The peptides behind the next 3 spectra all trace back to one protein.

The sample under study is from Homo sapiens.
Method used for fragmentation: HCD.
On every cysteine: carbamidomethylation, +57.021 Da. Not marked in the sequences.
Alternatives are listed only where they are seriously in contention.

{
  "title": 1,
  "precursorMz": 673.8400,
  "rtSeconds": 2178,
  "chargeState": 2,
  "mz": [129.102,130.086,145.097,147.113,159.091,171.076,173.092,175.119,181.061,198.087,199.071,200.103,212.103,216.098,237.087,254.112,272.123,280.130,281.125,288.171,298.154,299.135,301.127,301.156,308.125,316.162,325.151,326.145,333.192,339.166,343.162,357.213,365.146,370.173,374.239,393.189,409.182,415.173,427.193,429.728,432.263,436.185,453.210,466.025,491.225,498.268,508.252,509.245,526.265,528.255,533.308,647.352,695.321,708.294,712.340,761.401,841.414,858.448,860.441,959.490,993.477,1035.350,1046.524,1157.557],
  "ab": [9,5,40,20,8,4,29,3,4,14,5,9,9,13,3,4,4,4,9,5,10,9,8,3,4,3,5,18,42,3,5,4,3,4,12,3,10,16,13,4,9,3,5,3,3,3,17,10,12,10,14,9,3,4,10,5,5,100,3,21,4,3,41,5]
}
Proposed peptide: TAQSTPNNTVWK
ID confidence: very strong, 99%
Assigned peaks: 129.10: y1-H2O; 130.09: y1-NH3; 145.10: a2; 147.11: y1; 159.09: Imm-W; 173.09: b2; 198.09: QS-H2O internal; 200.10: AQ internal; 212.10: PN internal; 216.10: QS internal; 301.16: b3; 316.16: y2-NH3; 326.15: PNN internal; 333.19: y2; 370.17: b4-H2O; 427.19: TPNN internal; 429.73: y7 2+; 432.26: y3; 526.27: PNNTV internal; 533.31: y4; 647.35: y5; 712.34: PNNTVW internal; 761.40: y6; 841.41: y7-NH3; 858.45: y7; 959.49: y8; 1046.52: y9; 1157.56: y10-NH3

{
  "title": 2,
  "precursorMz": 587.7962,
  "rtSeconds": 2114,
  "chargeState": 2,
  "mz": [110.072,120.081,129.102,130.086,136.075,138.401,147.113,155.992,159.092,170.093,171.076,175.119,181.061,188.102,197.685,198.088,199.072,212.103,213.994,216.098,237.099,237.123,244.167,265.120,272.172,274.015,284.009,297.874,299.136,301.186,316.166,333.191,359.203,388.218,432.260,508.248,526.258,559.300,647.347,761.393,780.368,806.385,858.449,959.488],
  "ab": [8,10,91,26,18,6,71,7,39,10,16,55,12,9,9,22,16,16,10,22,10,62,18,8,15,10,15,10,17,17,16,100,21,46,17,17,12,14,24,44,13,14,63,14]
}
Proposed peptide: QSTPNNTVWK
ID confidence: very strong, 99%
Assigned peaks: 129.10: y1-H2O; 130.09: y1-NH3; 147.11: y1; 159.09: Imm-W; 188.10: a2; 198.09: b2-H2O; 199.07: b2-NH3; 212.10: PN internal; 216.10: b2; 299.14: b3-H2O; 316.17: y2-NH3; 333.19: y2; 432.26: y3; 526.26: PNNTV internal; 647.35: y5; 761.39: y6; 858.45: y7; 959.49: y8

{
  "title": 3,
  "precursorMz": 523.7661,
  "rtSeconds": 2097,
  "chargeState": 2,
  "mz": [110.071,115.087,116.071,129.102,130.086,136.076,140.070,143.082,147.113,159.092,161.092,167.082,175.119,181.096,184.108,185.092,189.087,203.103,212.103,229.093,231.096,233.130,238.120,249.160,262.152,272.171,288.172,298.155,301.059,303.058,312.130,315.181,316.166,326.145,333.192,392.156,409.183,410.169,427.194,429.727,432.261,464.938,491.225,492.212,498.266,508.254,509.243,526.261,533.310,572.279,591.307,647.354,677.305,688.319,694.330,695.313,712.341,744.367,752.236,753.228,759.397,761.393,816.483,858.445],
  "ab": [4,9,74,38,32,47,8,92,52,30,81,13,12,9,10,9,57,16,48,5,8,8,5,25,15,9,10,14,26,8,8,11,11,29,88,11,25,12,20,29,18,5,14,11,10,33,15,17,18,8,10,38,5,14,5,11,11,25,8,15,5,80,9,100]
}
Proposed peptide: STPNNTVWK
ID confidence: very strong, 99%
Assigned peaks: 129.10: y1-H2O; 130.09: y1-NH3; 147.11: y1; 159.09: Imm-W; 161.09: a2; 184.11: PN-CO internal; 189.09: b2; 212.10: PN internal; 229.09: NN internal; 315.18: y2-H2O; 316.17: y2-NH3; 326.15: PNN internal; 333.19: y2; 427.19: TPNN internal; 429.73: y7 2+; 432.26: y3; 526.26: PNNTV internal; 533.31: y4; 647.35: y5; 712.34: PNNTVW internal; 744.37: y6-NH3; 761.39: y6; 858.45: y7

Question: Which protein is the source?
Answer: NTF2-related export protein 2 (NXT2, Q9NPJ8).

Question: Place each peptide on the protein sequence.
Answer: TAQSTPNNTVWK (117-128), QSTPNNTVWK (119-128), STPNNTVWK (120-128).

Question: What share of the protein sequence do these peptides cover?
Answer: A total of 12 of 142 residues (8%).